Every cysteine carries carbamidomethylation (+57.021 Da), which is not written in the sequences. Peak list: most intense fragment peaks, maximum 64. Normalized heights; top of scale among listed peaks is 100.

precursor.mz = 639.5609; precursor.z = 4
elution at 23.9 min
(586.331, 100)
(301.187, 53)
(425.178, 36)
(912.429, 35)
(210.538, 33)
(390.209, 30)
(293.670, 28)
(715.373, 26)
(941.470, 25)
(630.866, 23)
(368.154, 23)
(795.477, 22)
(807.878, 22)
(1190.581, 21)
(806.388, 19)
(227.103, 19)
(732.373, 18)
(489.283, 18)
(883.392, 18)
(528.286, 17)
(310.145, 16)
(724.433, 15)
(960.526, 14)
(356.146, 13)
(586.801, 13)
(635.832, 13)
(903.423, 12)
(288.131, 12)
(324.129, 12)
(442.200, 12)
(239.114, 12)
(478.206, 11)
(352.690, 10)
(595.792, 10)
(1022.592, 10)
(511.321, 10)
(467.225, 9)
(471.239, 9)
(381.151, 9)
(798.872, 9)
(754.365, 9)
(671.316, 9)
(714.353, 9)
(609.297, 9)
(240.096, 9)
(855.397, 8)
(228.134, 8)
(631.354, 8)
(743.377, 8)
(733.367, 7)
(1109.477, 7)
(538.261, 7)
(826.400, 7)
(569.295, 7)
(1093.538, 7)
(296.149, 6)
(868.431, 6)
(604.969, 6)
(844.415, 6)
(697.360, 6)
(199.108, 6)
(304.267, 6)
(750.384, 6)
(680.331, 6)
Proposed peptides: {"GEHTPPLPDERQQEPEEPVSQR": "confident"}
Calculated monoisotopic mass: 2554.2048 Da
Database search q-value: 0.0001
Order not fixed by the main ion series: G1-H3, P8-D9, E10-E14, S20-R22
Annotation: 199.108 = int. TP, 227.103 = int. EP, 239.114 = int. HT, 293.670 = y5++, 310.145 = b6++, 324.129 = b3+, 356.146 = int. EPE, 368.154 = int. EHT, 390.209 = y3+, 425.178 = b4+, 471.239 = y8++, 489.283 = y4+, 586.331 = y5+, 697.360 = y6-H2O+, 714.353 = b7-H2O+, 715.373 = y6+, 732.373 = b7+, 798.872 = b14-H2O++, 806.388 = y13++, 807.878 = b14++, 826.400 = y7-H2O+, 844.415 = y7+, 855.397 = y14-NH3++, 903.423 = y15-H2O++, 912.429 = y15++, 941.470 = y8+

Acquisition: The sample derives from Toxoplasma gondii GT1. Experimental condition: material: tachyzoites. The peptides come from proteins digested with trypsin. Tandem mass spectra were obtained on Q Exactive.